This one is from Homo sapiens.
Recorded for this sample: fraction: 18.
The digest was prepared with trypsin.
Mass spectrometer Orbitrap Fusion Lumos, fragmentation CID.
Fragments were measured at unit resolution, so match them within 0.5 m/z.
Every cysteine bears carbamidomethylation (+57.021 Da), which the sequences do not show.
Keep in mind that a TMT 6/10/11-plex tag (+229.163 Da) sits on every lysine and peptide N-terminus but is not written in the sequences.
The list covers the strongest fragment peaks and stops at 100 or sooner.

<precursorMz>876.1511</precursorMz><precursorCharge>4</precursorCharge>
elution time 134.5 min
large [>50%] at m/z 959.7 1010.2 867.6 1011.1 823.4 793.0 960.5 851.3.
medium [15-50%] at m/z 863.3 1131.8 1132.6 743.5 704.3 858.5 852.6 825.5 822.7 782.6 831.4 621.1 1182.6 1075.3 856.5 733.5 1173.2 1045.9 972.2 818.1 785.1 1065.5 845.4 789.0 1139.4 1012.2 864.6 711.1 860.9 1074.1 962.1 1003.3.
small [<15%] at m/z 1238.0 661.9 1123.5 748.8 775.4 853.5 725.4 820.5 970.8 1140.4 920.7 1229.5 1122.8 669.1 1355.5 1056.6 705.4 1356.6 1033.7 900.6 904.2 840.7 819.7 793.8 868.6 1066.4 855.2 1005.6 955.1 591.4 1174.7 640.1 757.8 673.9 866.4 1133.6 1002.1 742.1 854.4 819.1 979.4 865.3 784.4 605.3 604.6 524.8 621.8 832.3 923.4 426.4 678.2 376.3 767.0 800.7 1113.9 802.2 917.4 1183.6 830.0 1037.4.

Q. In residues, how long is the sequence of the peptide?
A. The peptide is 23 residues long.

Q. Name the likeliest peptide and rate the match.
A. TMELFCQTDQTCICYLCMFQEHK
ID confidence: 0.99
Close rivals: -

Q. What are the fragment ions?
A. y1 = 376.3, y5 = 917.4, y12^2+ = 959.7, y13^2+ = 1010.2, y14^2+ = 1074.1, y15^2+ = 1131.8, b4 = 704.3, b5 = 851.3, b7 = 1139.4, b9 = 1355.5, b11^2+ = 793.0, b4 iso1 = 705.4, b7 iso1 = 1140.4, b9 iso1 = 1356.6